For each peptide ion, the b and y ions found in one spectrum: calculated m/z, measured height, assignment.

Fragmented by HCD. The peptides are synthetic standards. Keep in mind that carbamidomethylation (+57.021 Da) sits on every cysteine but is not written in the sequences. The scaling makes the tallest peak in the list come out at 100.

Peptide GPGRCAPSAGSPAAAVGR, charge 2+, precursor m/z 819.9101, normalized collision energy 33
175.119 37 y_1
232.140 13 y_2
331.209 10 y_3
368.204 15 b_4
583.772 13 b_13^2
619.291 15 b_14^2
641.373 16 y_7
654.809 25 b_15^2
704.344 13 b_16^2
785.426 14 y_9
943.496 12 y_11
998.447 15 b_11
1040.548 100 y_12
1111.585 43 y_13
1271.616 45 y_14

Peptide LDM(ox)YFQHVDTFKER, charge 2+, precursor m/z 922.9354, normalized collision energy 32
175.119 31 y_1
229.118 9 b_2
304.162 12 y_2
376.154 33 b_3
432.257 8 y_3
516.267 20 y_8^2
539.217 10 b_4
579.325 8 y_4
653.831 23 y_10^2
680.373 65 y_5
686.285 7 b_5
735.362 9 y_11^2
795.400 54 y_6
808.880 21 y_12^2
866.393 10 y_13^2
894.468 59 y_7
951.403 7 b_7
1031.527 100 y_8
1050.471 6 b_8
1159.585 45 y_9
1165.498 5 b_9
1306.654 39 y_10
1469.717 9 y_11

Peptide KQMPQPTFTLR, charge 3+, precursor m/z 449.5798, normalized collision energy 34
175.119 66 y_1
195.129 1 y_3^2
243.131 3 b_4^2
257.161 11 b_2
268.663 2 y_4^2
288.203 22 y_2
307.160 4 b_5^2
367.713 26 y_6^2
388.201 94 b_3
389.251 54 y_3
406.210 3 b_7^2
480.269 1 y_8^2
485.254 20 b_4
536.319 73 y_4
613.313 26 b_5
637.367 44 y_5
734.420 100 y_6

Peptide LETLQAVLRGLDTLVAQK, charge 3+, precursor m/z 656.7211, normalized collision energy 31
147.113 10 y_1
243.134 5 b_2
275.171 10 y_2
344.182 43 b_3
346.208 21 y_3
445.277 6 y_4
457.266 8 b_4
550.825 11 y_10^2
607.367 19 y_11^2
656.361 27 b_6
656.901 34 y_12^2
659.409 13 y_6
692.420 66 y_13^2
756.449 86 y_14^2
774.436 12 y_7
812.991 100 y_15^2
868.514 23 b_8
944.541 7 y_9